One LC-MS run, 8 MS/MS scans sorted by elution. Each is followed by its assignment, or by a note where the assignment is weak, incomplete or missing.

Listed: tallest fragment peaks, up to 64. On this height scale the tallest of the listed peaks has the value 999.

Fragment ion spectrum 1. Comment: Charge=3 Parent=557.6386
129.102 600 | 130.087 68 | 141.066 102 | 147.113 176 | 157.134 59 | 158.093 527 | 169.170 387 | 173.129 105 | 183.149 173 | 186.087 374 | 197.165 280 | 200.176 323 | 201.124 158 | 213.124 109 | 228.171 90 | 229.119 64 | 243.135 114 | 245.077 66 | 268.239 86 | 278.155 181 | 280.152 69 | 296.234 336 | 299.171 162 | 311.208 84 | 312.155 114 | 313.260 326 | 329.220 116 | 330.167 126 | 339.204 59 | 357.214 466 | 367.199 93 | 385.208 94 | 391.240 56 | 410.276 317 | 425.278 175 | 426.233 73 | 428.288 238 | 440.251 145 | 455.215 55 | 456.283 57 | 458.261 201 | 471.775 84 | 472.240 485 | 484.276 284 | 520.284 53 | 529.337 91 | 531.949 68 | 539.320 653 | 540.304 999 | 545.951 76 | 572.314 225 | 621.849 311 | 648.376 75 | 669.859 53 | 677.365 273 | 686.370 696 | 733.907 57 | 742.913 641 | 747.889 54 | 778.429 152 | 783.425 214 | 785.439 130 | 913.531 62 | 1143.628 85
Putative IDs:
#1 NAIEVTEKHKEIMK selected as M+1, 99%
Share of listed intensity explained: 40% | Protein match: Lactaldehyde dehydrogenase (MMP1487, Q6LX65) | Residues: 37-50
Interpreted peaks:
ion	m/z
y11^2	686.370
y12^2	742.913
y1-18	129.102
a2	158.093
b2	186.087
y10^2	621.849
y11-18^2	677.365
y9^2	572.314
VTEK internal	458.261
y2	278.155
y1	147.113
b3	299.171
y13^2	778.429
y6	785.439
EVT internal	330.167
EVT-18 internal	312.155
y9	1143.628
y5	648.376
y1-17	130.087
y7	913.531
y12-18^2	733.907
y3	391.240
y4	520.284

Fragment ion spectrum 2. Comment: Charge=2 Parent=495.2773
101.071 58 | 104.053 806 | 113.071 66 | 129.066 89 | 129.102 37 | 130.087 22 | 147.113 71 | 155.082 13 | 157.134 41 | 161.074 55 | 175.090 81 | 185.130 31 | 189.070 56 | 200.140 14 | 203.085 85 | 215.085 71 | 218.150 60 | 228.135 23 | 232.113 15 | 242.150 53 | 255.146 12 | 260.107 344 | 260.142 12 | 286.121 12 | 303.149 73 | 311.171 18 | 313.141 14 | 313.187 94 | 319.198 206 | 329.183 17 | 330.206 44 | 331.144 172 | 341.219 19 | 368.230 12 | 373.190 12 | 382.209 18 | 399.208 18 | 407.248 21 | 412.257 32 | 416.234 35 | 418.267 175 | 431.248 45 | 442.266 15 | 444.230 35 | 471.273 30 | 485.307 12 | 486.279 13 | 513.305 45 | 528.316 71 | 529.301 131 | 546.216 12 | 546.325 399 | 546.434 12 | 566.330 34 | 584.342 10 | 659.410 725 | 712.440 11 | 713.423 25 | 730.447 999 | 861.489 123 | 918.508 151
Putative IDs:
#1 AGMAIQVTAK, 99%
Share of listed intensity explained: 93% | Protein match: Elongation factor 1-alpha (tuf, Q6LXI1) | Residues: 417-426
Interpreted peaks:
ion	m/z
y7	730.447
M immonium	104.053
y6	659.410
y5	546.325
b3	260.107
y3	319.198
y4	418.267
b4	331.144
y9	918.508
y5-17	529.301
y8	861.489
AIQ internal	313.187
b2	129.066
MA internal	203.085
MA-28 internal	175.090
a4	303.149
y5-18	528.316
y1	147.113
y2	218.150
a2	101.071
GM internal	189.070
GM-28 internal	161.074
IQ internal	242.150
y8^2	431.248
y6^2	330.206
AI-28 internal	157.134
y1-18	129.102
b5	444.230
a5	416.234
AIQV internal	412.257
AI internal	185.130
y7-17	713.423
QV internal	228.135
y1-17	130.087
IQV internal	341.219
QVT-18 internal	311.171
QVT internal	329.183
a3	232.113
IQVT internal	442.266
y2-18	200.140
GMAI internal	373.190
y7-18	712.440

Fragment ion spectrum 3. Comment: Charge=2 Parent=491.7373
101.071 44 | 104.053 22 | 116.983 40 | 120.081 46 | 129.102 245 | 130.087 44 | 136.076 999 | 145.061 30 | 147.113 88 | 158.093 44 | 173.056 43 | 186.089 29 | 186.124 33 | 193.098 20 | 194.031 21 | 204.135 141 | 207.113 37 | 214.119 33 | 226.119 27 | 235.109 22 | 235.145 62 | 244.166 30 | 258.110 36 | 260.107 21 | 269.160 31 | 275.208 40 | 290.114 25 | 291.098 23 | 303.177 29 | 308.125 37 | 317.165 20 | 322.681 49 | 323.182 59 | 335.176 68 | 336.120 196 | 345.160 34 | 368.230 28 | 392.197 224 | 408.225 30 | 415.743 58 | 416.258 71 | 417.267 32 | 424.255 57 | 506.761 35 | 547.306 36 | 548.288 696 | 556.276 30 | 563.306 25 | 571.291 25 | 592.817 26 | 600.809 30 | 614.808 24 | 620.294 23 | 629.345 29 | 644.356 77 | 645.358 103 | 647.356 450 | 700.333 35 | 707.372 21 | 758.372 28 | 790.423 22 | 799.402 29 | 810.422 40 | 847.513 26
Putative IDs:
#1 N[Deamidated]GYVGVGMGK, 98%
Share of listed intensity explained: 68% | Protein match: Small ribosomal subunit protein uS5 (rps5, Q6LXD3) | Residues: 89-98
Interpreted peaks:
ion	m/z
Y immonium	136.076
y6	548.288
y7	647.356
y1-18	129.102
y4	392.197
b3	336.120
y2	204.135
y1	147.113
y3	335.176
y1-17	130.087
b2	173.056
y8	810.422
a3	308.125
GVGM internal	345.160
GVG internal	214.119
y2-18	186.124
a2	145.061
M immonium	104.053
y3-18	317.165

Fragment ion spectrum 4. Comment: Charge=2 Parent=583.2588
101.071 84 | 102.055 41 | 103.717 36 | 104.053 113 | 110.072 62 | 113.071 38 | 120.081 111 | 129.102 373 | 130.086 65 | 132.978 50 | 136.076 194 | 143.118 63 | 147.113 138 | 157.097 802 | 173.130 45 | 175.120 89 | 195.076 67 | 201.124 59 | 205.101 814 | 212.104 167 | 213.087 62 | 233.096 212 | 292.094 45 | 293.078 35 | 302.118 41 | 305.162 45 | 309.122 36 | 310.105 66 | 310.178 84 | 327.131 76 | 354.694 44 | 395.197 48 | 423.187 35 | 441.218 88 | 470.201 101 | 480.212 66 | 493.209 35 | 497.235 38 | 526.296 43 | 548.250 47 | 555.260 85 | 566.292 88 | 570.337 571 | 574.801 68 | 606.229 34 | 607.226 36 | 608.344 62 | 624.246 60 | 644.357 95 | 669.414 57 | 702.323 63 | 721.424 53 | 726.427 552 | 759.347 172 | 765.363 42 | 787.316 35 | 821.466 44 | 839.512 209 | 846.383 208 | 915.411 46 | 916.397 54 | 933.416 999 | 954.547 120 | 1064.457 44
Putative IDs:
#1 TMSSGFNMYK, 99%
Share of listed intensity explained: 46% | Protein match: Methyl-coenzyme M reductase subunit beta (mcrB, Q6LWZ9) | Residues: 286-295
Interpreted peaks:
ion	m/z
y8	933.416
a2	205.101
y1-18	129.102
b2	233.096
y7	846.383
Y immonium	136.076
y6	759.347
y1	147.113
M immonium	104.053
F immonium	120.081
y3	441.218
y4	555.260
y2	310.178
y1-17	130.086
y5	702.323
y8-17	916.397
y8-18	915.411
y9	1064.457
b3-18	302.118

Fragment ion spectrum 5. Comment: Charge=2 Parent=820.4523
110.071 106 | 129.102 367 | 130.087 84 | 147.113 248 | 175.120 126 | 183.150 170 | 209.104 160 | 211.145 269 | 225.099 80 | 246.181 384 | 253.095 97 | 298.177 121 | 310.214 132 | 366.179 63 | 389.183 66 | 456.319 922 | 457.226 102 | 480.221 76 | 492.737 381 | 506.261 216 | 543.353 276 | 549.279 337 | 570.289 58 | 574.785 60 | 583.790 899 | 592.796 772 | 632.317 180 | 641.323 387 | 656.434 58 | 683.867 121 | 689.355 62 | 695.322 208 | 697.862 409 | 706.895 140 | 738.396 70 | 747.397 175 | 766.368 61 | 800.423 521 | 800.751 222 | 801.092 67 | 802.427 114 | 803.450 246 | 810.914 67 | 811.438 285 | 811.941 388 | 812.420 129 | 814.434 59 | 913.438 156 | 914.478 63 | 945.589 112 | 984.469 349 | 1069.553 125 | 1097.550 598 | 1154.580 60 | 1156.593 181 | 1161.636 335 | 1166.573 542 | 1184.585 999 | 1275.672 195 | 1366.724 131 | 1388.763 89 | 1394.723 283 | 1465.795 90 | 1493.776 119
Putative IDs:
#1 AHSARGDAFALSPLVK, 98%
Share of listed intensity explained: 78% | Protein match: Methyl-coenzyme M reductase subunit alpha (mcrA, Q6LWZ5) | Residues: 498-513
Interpreted peaks:
ion	m/z
b12	1184.585
y4	456.319
b12-18^2	583.790
b12^2	592.796
b11	1097.550
b12-18	1166.573
b14^2	697.862
precursor-17^2	811.941
b13^2	641.323
y2	246.181
b10^2	492.737
y1-18	129.102
b10	984.469
b11^2	549.279
precursor-18^2	811.438
b14	1394.723
y5	543.353
PL internal	211.145
y1	147.113
b7	695.322
a12	1156.593
b13-18^2	632.317
b15^2	747.397
PL-28 internal	183.150
b2	209.104
b9	913.438
PLV internal	310.214
a14	1366.724
a11	1069.553
LSP internal	298.177
b15	1493.776
y9	945.589
H immonium	110.071
a15	1465.795
y1-17	130.087
HS internal	225.099
b15-18^2	738.396
b14-17^2	689.355
b8	766.368
y6	656.434

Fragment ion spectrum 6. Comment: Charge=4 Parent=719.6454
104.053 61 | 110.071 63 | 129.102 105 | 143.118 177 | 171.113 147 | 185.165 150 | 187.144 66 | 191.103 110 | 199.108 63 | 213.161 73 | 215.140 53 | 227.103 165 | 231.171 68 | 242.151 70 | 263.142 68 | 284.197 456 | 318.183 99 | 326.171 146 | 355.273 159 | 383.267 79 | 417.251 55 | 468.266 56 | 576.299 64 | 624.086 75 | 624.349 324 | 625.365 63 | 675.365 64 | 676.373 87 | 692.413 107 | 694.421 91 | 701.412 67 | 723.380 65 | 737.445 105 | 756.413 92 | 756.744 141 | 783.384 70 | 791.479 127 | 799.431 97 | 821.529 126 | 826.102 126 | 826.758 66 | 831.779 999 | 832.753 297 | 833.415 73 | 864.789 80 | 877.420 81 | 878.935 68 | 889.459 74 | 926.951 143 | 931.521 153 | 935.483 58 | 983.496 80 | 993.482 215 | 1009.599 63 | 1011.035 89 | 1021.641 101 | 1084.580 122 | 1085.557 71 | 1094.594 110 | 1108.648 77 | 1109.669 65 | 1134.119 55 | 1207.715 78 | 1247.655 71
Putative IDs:
#1 LGLVPEVFSNKELQNLYGHIGVGHVR, 90%
Share of listed intensity explained: 55% | Protein match: Amidophosphoribosyltransferase (purF, Q6LY47) | Residues: 50-75
Interpreted peaks:
ion	m/z
y22^3	831.779
b3	284.197
y6	624.349
a2	143.118
PE internal	227.103
a4	355.273
y9	931.521
LV-28 internal	185.165
b2	171.113
VPE internal	326.171
y20^3 13C	756.744
y19^2	1084.580
y10	1094.594
y7	737.445
y21^3	799.431
y20^3	756.413
y18^2	1011.035
y23^3	864.789
b4	383.267
LV internal	213.161
LQ internal	242.151
y19^3	723.380
H immonium	110.071
PE-28 internal	199.108
y4	468.266
y20^2	1134.119

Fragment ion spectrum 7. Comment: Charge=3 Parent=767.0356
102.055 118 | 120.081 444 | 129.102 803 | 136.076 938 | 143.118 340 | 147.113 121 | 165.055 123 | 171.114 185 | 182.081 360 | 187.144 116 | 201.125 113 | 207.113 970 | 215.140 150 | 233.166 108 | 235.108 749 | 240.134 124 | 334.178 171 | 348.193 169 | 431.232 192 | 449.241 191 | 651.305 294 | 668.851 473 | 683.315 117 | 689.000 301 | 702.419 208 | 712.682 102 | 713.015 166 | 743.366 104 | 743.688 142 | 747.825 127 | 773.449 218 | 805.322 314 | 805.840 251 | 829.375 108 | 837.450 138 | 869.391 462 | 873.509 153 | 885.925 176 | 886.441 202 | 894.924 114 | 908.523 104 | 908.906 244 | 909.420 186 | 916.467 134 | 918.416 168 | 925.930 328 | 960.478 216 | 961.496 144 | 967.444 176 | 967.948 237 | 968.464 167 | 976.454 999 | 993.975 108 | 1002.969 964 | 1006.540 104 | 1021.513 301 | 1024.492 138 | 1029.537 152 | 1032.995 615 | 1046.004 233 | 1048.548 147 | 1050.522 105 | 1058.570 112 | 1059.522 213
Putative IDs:
#1 AYITLKDEYNAGEVAASLGIY, carrying a calcium ion in place of two protons (+37.947 Da) at an undetermined site, 40%
Interpreted peaks:
ion	m/z
y18^2	976.454
a2	207.113
b19^2	1002.969
Y immonium	136.076
b2	235.108
y19^2	1032.995
y16^2	869.391
y1	182.081
VA-28 internal	143.118
y17^2	925.930
y19^3	689.000
y18^3	651.305
b17-18^2	908.906
y18-17^2	967.948
b4-18	431.232
b4	449.241
VA internal	171.114
y18-18^2	967.444
y3-18	334.178
b3	348.193
IT internal	215.140
y19-17^2	1024.492
E immonium	102.055
IT-28 internal	187.144
SL internal	201.125

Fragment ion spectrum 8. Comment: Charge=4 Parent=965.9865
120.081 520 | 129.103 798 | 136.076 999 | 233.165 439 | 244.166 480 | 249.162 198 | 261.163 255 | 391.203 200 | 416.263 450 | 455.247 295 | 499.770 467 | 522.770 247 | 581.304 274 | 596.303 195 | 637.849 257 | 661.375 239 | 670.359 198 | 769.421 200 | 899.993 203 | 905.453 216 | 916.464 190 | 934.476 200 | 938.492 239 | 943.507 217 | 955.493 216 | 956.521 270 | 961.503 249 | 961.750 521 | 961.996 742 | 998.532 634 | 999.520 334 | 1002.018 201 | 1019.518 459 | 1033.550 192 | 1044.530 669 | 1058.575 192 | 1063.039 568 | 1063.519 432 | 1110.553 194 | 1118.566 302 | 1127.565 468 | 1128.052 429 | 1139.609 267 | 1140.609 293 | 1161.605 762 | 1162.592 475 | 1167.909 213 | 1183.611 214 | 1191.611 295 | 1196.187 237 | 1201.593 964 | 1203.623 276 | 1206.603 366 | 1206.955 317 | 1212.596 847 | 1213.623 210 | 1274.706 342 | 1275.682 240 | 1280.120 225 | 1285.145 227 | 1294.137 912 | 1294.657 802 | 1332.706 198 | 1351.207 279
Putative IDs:
#1 KAQDGGIVSAAYIYGLESGLLDGVIIADKEDGFAAAPK and a calcium ion in place of two protons (+37.947 Da), position not fixed by the fragments, 40%
Interpreted peaks:
ion	m/z
Y immonium	136.076
y12-18	1201.593
y25^2	1294.137
y24^2	1212.596
y1-18	129.103
b12	1161.605
precursor-17^4 13C	961.996
b11	998.532
y21^2	1063.039
precursor-17^4	961.750
F immonium	120.081
y2	244.166
y22^2	1127.565
b11^2	499.770
y20^2	1019.518
b36^3	1206.603
b13	1274.706
y22-18^2	1118.566
b10-18^2	455.247
y24-18^2	1203.623
b12^2	581.304
b13^2	637.849
precursor-18^4	961.503
y7	661.375
y25-18^2	1285.145
y9	905.453
b8	769.421
y18^2	934.476
b7	670.359
y13	1332.706
y10	1033.550

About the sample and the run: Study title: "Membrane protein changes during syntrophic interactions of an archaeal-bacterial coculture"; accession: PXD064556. The study's record names Nitratidesulfovibrio vulgaris str. Hildenborough and Methanococcus maripaludis S2. Sample details: treatment: monoculture; material: whole cells; medium: CCMA medium, anaerobic, 37 °C; time: stationary phase. The proteins were cleaved with trypsin. Data were collected with HCD fragmentation on Orbitrap Exploris 480.